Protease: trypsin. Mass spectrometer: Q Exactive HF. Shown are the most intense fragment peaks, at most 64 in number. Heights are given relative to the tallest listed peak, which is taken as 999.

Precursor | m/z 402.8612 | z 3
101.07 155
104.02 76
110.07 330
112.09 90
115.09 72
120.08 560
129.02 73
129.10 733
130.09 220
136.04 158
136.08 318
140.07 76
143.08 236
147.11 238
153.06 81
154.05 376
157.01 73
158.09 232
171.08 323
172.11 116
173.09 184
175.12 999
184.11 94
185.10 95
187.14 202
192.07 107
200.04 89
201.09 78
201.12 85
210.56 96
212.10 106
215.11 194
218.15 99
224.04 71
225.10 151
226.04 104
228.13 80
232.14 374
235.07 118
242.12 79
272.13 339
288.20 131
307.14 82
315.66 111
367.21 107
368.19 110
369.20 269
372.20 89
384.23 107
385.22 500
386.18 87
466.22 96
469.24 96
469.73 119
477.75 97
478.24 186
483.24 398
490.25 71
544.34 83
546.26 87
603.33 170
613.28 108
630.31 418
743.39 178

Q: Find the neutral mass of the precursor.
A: The value is 1205.562 Da, the product of (m/z − 1.00728) and 3.

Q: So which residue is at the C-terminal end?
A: R = arginine.

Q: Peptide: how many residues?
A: Its length is 10 residues.

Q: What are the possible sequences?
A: SM(+15.99)QTLFNHGR (99%)

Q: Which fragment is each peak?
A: imm. Q (101.07) | imm. H (110.07) | imm. R-NH3 (112.09) | imm. F (120.08) | y1-NH3 (158.09) | b2-CH4SO (171.08) | y1 (175.12) | y3 2+ (185.10) | y2-NH3 (215.11) | y2 (232.14) | b2 (235.07) | y4 2+ (242.12) | y5-NH3 2+ (307.14) | y5 2+ (315.66) | y3 (369.20) | y6 2+ (372.20) | y4-NH3 (466.22) | y8-H2O 2+ (477.75) | y8-NH3 2+ (478.24) | y4 (483.24) | y5-NH3 (613.28) | y5 (630.31) | y6 (743.39)

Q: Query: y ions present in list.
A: y1, y2, y3, y4, y5 and y6.

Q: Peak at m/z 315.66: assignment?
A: The peak at m/z 315.66 is assigned to y5 2+, which represents the last 5 residues (FNHGR), charge 2+.

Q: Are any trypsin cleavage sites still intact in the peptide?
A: No missed cleavages.

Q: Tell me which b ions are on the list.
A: b2.